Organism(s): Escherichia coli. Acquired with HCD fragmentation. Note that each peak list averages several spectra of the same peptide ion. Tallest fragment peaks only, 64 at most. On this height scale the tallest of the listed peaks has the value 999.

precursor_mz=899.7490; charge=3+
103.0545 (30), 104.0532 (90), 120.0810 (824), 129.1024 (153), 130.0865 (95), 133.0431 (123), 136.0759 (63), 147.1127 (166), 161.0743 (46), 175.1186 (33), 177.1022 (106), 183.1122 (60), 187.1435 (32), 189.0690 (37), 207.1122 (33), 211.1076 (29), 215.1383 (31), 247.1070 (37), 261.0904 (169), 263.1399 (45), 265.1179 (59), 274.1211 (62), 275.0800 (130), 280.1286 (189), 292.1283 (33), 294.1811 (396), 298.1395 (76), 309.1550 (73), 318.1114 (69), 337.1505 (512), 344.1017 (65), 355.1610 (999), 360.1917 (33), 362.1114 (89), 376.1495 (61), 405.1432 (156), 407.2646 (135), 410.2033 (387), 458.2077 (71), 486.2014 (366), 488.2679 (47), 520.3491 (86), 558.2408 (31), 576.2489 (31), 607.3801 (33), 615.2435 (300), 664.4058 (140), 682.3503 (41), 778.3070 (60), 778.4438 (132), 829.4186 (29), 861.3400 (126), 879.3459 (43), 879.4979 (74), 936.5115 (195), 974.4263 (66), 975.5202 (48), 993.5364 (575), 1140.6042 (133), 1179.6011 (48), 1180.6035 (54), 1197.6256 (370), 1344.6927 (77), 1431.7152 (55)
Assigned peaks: 147.1127 (y1 +K); 294.1811 (y2 +F); 407.2646 (y3 +I); 520.3491 (y4 +L); 607.3801 (y5 +S); 664.4058 (y6 +G); 778.4438 (y7 +N); 879.4979 (y8 +T); 936.5115 (y9 +G); 993.5364 (y10 +G); 1140.6042 (y11 +F); 1197.6256 (y12 +G); 1344.6927 (y13 +F); 1431.7152 (y14 +S); 211.1076 (b2 +Q[Gln->pyro-Glu]V); 298.1395 (b3 +S); 355.1610 (b4 +G); 486.2014 (b5 +M); 615.2435 (b6 +E); 778.3070 (b7 +Y); 129.1024 (y1-H2O); 130.0865 (y1-NH3); 975.5202 (y10-H2O); 488.2679 (y10-H2O^2); 1180.6035 (y12-NH3); 280.1286 (b3-H2O); 337.1505 (b4-H2O); 861.3400 (b8-H2O); 974.4263 (b9-H2O); 183.1122 (a2); 458.2077 (a5); 161.0743 (GM-CO internal); 187.1435 (TL-CO internal); 189.0690 (GM internal); 215.1383 (TL internal); 247.1070 (YT-H2O internal); 261.0904 (ME internal); 265.1179 (YT internal); 274.1211 (LC[Carbamidomethyl] internal); 275.0800 (C[Carbamidomethyl]N internal); 292.1283 (SFG internal); 318.1114 (GME internal); 344.1017 (C[Carbamidomethyl]NS-H2O internal); 362.1114 (C[Carbamidomethyl]NS internal); 405.1432 (SGME internal); 104.0532 (Imm-M); 120.0810 (Imm-F); 133.0431 (Imm-C(cam)); 136.0759 (Imm-Y)
Sequence: Q[Gln->pyro-Glu]VSGMEYTLC[Carbamidomethyl]NSFGFGGTNGSLIFK
Match confidence: 99%
Not ruled out: -
Mods: cyclisation to pyroglutamate on Q1 and carbamidomethylation on C10
Formula: C120H177N29O38S2
Theoretical neutral mass: 2696.2251 Da
Cleavages seen: 20 of 24
From protein: 3-oxoacyl-[acyl-carrier-protein] synthase 2 (fabF, P0AAI5)
Location: 387-411